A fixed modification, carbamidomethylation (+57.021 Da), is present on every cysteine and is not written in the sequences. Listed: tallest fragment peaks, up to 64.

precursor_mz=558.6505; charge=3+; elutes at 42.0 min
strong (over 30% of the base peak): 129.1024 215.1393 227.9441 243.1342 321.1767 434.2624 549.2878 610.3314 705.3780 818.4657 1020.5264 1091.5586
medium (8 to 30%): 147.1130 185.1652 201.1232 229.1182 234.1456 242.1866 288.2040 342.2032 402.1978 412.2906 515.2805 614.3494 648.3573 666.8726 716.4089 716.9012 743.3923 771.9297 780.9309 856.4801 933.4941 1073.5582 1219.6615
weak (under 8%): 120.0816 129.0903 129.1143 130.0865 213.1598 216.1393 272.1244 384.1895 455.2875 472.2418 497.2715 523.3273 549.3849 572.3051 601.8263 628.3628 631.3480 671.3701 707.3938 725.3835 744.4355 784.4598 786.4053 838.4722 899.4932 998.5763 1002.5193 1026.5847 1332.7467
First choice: IEVIKASDLGVDLSSK
P(correct): 0.99
Mods: none | Chemical formula: C73H128N18O26 | Monoisotopic mass: 1672.9247 Da | Precursor mass error: +3.0 ppm | Matched intensity: 82% | Cleavages seen: 15 of 15 | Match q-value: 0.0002 | Observed mass: 1672.930 Da
Peak annotations: 129.1024 (y1-H2O); 215.1393 (a2); 1091.5586 (y11); 610.3314 (y12^2); 243.1342 (b2); 705.3780 (y7); 549.2878 (y5); 1020.5264 (y10); 434.2624 (y4); 818.4657 (y8); 321.1767 (y3); 1219.6615 (y12); 234.1456 (y2); 780.9309 (y15^2); 229.1182 (EV internal); 342.2032 (b3); 856.4801 (b8); 185.1652 (VI-CO internal); 716.4089 (y14^2); 201.1232 (LS internal); 242.1866 (IK internal); 666.8726 (y13^2); 771.9297 (y15-H2O^2); 933.4941 (y9); 648.3573 (y6); 402.1978 (KASD internal); 147.1130 (y1); 412.2906 (VIKA internal); 1073.5582 (y11-H2O); 1026.5847 (b10); 130.0865 (y1-NH3); 272.1244 (GVD internal); 455.2875 (b4); 1332.7467 (y13); 1002.5193 (y10-H2O); 838.4722 (b8-H2O); 213.1598 (VI internal)

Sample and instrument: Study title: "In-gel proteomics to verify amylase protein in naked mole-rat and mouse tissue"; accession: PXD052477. Organisms in this study: Mus musculus and Heterocephalus glaber. The proteins underwent trypsin digestion. Mass spectrometer: Orbitrap Exploris 480. Fragmentation method: HCD.